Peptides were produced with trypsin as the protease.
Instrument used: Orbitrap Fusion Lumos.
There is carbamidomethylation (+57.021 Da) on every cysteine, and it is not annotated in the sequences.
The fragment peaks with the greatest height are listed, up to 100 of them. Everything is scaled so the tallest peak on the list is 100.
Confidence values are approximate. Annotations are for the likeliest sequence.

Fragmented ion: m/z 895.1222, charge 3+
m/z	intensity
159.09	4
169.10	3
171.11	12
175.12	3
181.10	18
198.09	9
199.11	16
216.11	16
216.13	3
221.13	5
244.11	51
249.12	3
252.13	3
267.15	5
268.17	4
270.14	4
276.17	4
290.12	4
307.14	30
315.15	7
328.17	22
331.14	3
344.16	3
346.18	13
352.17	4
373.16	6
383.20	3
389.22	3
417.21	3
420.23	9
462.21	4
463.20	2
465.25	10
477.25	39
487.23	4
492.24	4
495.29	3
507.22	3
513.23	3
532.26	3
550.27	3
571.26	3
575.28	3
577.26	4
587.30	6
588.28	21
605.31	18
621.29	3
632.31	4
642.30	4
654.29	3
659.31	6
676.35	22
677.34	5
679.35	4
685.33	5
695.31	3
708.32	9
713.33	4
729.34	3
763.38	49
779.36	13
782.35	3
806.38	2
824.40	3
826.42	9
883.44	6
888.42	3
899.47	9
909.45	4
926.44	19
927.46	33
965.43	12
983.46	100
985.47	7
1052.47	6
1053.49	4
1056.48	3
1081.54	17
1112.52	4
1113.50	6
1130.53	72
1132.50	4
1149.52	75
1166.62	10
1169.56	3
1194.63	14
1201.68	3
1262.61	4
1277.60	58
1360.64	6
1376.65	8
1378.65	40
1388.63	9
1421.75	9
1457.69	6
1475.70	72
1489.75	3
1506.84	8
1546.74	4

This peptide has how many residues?
24 residues.

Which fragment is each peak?
159.09 W immonium, 175.12 y1, 268.17 PGL internal, 276.17 y2, 328.17 FTP-H2O internal, 346.18 FTP internal, 383.20 b3, 492.24 y4, 495.29 PGLLN internal, 532.26 b10-H2O++, 621.29 y5, 679.35 b6, 708.32 y6, 779.36 y7, 826.42 b7, 899.47 a8, 909.45 b8-H2O, 927.46 b8, 965.43 y8, 1052.47 y9, 1081.54 b10, 1132.50 y10-NH3, 1149.52 y10, 1166.62 a11, 1194.63 b11, 1262.61 y11, 1376.65 y12, 1421.75 b13, 1489.75 y13

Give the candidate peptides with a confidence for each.
RPEPQAFTPGLLNLPSWASESETR
Confidence: 99%
Probable second peptide in the scan: GWAPTFFGYSAQGLCK (2+), giving 244.11 b2, 307.14 y2, 315.15 b3, 420.23 y3, 477.25 y4, 605.31 y5, 676.35 y6, 763.38 y7, 926.44 y8, 983.46 y9, 1130.53 y10, 1277.60 y11, 1378.65 y12, 1475.70 y13, 1546.74 y14